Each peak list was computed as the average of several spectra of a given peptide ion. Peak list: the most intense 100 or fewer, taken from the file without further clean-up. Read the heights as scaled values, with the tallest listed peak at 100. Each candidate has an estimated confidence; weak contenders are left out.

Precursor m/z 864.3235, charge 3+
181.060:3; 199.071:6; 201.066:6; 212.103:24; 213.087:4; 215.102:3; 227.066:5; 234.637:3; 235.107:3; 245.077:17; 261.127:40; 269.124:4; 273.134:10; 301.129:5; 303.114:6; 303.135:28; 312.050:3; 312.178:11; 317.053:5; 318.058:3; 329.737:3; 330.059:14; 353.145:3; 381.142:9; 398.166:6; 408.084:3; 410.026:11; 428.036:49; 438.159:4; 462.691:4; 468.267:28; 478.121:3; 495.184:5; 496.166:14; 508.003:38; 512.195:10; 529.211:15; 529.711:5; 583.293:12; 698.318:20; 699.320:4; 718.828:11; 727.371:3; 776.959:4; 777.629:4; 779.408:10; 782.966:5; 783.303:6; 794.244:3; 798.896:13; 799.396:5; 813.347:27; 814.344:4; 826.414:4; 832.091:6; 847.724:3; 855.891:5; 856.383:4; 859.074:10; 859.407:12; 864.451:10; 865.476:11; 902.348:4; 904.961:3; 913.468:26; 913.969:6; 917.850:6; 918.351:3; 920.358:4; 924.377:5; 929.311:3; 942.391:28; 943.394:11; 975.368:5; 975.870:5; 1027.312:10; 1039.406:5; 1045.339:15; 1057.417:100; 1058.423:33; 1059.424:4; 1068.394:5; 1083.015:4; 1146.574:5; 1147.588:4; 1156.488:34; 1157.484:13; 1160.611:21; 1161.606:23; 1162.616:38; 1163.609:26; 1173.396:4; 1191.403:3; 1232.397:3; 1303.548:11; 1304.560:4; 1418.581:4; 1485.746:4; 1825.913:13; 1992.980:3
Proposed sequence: EDPNGEDGDDEDFVDEDDDGVRH
Confidence: secure
Could also be: -
Formula: C102H143N29O51 | Matched intensity: 47% | Cleavages seen: 15 of 22 | From protein: Regulator of ribonuclease activity B (rraB, P0AF90) | Protein positions: 116-138 | Organism: Escherichia coli | Order taken from the database: E1-D2, P3-N4, G5-E6, G8-D9, D10-E11, G20-V21, R22-H23
Explained peaks:
mz,ion
212.103,int PN
213.087,int DP
215.102,int VD
227.066,b2-H2O+
234.637,y4++
245.077,b2+
269.124,int PNG
312.178,y2+
398.166,int PNGE
438.159,b4-H2O+
462.691,y8-H2O++
468.267,y4+
495.184,b5-H2O+
496.166,b5-NH3+
529.211,y9++
529.711,y9++ M+1
583.293,y5+
698.318,y6+
699.320,y6+ M+1
782.966,y21+++
783.303,y21+++ M+1
813.347,y7+
814.344,y7+ M+1
917.850,y16++
918.351,y16++ M+1
924.377,y8-H2O+
929.311,b9+
942.391,y8+
943.394,y8+ M+1
975.368,y17++
975.870,y17++ M+1
1027.312,b10-NH3+
1039.406,y9-H2O+
1057.417,y9+
1058.423,y9+ M+1
1059.424,y9+ M+2
1068.394,y19++
1156.488,y10+
1157.484,y10+ M+1
1303.548,y11+
1304.560,y11+ M+1
1418.581,y12+

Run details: Origin (species): Escherichia coli. The experiment used HCD for fragmentation.